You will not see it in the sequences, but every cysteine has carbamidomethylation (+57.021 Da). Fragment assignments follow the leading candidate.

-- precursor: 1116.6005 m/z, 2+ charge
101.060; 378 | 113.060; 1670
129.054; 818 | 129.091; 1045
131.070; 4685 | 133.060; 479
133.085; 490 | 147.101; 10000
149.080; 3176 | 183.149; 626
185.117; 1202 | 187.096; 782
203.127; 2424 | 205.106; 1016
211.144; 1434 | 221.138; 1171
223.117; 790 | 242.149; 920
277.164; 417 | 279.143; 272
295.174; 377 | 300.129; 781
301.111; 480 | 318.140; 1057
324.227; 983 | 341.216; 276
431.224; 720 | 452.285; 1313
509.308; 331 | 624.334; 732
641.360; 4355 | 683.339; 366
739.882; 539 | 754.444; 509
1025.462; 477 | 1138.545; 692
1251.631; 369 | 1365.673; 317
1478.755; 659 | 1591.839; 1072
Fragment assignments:
mz,ion
133.060,y1 +N
318.140,y3 +QG
431.224,y4 +L
641.360,y6 +PL
754.444,y7 +L
1025.462,b10
1138.545,b11 +I
1251.631,b12 +L
1365.673,b13 +N
683.339,b13(2+)
1478.755,b14 +L
739.882,b14(2+)
1591.839,b15 +L
300.129,y3-H2O
301.111,y3-NH3
624.334,y6-NH3
324.227,internal LLP
341.216,internal ILN
452.285,internal PLLQ
509.308,internal PLLQG
Call: IHSENTGNTAILNLLPLLQGN
Confidence in the match: probable, 90%
Precursor error: -2.0 ppm; Explained intensity: 33%; Bond coverage: 9 of 20; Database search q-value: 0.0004; Peptide ends: one end was not made by the enzyme

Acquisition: Organism of origin: Arabidopsis thaliana. The sample: material: anthers; time: flower stage 12-15; genotype: QQS overexpression (35S:QQS-GFP); extract: anti-GFP immunoprecipitation. Protease for the digest: trypsin. MS instrument: LTQ | fragmentation: HCD.